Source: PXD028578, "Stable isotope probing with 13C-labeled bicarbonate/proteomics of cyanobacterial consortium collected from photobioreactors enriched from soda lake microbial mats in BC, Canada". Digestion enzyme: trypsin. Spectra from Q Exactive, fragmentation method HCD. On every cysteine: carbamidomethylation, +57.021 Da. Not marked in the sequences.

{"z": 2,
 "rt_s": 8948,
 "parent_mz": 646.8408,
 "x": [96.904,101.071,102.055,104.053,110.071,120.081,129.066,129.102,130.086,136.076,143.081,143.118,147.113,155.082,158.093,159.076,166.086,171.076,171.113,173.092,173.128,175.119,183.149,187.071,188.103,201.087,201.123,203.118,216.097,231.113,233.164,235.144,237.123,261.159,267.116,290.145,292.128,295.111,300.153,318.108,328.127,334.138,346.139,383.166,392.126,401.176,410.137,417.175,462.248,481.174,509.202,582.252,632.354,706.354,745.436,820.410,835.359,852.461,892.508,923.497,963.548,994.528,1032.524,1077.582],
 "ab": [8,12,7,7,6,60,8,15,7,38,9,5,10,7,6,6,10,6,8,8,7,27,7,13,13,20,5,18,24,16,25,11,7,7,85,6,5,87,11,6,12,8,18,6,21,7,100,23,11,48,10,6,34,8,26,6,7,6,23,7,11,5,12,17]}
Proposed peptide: NTNAFLGLGVMR - confident, 99%
Theoretical neutral mass: 1291.6707 Da
Precursor mass error: -2.8 ppm
Explained intensity: 25%
Bond coverage: 7 of 11
Order not fixed by the main ion series: N1-T2, G7-L8, G9-M11
Ion assignments:
175.119 → y1
462.248 → y4
632.354 → y6
745.436 → y7
892.508 → y8
963.548 → y9
1077.582 → y10
216.097 → b2
401.176 → b4
158.093 → y1-NH3
383.166 → b4-H2O
188.103 → a2
104.053 → immonium M
120.081 → immonium F